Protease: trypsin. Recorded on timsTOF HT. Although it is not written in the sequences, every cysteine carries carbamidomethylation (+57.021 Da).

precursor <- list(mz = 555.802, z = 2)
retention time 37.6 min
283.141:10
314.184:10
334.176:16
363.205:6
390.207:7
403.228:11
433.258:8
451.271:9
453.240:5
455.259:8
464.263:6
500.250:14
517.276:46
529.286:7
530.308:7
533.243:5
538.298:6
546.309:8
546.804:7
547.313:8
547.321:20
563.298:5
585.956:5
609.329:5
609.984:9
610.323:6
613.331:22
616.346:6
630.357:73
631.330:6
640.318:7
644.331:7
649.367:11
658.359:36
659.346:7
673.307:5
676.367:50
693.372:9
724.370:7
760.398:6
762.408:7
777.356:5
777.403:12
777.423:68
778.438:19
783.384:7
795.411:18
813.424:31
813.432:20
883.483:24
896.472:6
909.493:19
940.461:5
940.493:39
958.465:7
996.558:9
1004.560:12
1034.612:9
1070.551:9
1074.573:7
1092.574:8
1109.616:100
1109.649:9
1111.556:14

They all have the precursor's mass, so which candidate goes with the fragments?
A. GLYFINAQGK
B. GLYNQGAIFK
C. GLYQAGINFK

GLYFINAQGK, option A.

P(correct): 0.99
Interpreted peaks: y3-H2O = 314.184, b3 = 334.176, y4 = 403.228, y5-NH3 = 500.250, y5 = 517.276, prec-H2O++ = 546.804, y6-NH3 = 613.331, y6 = 630.357, y7-NH3 = 760.398, y7 = 777.423, y8 = 940.493